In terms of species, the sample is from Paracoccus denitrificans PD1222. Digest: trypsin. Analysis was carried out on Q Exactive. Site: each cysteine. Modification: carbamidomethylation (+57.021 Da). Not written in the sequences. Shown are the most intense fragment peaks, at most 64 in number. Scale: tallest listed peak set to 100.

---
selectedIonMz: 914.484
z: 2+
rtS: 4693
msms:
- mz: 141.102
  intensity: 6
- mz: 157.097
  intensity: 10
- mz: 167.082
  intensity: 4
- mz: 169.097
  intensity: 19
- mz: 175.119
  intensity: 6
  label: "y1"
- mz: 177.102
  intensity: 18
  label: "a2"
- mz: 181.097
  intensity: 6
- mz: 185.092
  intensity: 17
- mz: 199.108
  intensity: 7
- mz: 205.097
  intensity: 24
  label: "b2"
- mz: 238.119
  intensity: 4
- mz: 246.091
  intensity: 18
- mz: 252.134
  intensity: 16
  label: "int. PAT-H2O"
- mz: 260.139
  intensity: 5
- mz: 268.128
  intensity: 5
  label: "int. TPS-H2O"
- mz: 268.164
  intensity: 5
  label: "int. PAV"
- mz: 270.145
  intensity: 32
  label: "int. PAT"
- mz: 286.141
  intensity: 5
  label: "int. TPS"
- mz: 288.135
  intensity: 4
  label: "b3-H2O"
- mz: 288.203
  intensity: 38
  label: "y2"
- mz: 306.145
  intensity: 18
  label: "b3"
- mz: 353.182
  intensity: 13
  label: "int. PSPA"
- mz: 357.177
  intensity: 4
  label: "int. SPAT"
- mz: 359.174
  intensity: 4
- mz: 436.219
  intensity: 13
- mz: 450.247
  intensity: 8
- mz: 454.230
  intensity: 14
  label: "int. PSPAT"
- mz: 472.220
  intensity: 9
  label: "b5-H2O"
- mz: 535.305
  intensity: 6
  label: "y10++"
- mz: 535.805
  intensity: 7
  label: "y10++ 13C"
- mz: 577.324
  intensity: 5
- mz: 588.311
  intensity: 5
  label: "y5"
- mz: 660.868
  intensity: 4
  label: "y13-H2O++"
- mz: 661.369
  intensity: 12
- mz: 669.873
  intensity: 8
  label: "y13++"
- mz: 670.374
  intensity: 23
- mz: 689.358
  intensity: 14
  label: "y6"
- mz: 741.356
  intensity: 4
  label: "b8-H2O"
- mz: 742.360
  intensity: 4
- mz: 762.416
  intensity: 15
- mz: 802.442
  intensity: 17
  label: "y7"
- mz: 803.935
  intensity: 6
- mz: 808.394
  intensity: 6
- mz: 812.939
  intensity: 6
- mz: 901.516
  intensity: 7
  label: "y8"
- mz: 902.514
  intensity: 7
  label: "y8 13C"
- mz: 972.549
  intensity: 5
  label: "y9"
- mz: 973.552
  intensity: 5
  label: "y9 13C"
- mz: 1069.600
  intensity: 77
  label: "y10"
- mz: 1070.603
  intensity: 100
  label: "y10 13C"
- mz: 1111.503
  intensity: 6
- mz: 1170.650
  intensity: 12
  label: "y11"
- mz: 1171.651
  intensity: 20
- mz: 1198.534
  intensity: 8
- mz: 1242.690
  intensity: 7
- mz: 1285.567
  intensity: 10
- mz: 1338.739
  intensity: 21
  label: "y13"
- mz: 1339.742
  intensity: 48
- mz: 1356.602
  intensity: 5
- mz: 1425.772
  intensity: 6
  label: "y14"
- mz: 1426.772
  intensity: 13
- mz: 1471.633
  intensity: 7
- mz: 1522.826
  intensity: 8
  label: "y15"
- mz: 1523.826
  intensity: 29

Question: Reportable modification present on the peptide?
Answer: No modifications to list.

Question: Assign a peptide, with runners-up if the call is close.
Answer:
1) GFTPSPATPAVITANDLR - confident, 99%
Looks chimeric with: MNIDASSSTDSGVDFGAR, charge 2, m/z 915.40; its peaks: b2 246.091, b3 359.174, y4 450.247, y8 808.394, y11 1111.503, y12 1198.534, y13 1285.567, y14 1356.602, y15 1471.633